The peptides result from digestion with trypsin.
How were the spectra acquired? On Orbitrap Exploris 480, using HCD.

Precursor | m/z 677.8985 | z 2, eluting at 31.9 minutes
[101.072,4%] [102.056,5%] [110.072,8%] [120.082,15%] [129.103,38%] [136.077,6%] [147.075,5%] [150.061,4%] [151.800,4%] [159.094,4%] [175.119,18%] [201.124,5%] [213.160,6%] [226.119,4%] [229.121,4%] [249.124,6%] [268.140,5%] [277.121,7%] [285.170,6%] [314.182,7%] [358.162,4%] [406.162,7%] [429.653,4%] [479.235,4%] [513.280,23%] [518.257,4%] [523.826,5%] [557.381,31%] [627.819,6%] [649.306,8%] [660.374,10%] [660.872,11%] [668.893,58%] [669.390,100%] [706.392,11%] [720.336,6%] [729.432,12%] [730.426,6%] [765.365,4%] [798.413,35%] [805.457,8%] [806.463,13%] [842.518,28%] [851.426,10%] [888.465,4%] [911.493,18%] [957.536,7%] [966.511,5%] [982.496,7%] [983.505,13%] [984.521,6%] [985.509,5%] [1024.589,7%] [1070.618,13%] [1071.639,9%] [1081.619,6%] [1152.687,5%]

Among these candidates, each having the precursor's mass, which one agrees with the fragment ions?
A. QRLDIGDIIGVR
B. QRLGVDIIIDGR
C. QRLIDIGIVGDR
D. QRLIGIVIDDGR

The answer is A, QRLDIGDIIGVR. The b and y ions that match come to 12 for A, 4 for B, 5 for C and 4 for D.

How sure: confident, 99%
Peak assignments:
ion	m/z
a(1)	101.07
y(1)	175.12
int(LD-28)	201.12
int(LD)	229.12
b(2)-17	268.14
b(2)	285.17
y(3)-17	314.18
b(4)	513.28
y(5)	557.38
p-18^2	668.89
p-17^2	669.39
y(7)	729.43
b(7)	798.41
y(8)	842.52
b(8)	911.49
y(9)	957.54
b(9)	1024.59
y(10)	1070.62
b(10)	1081.62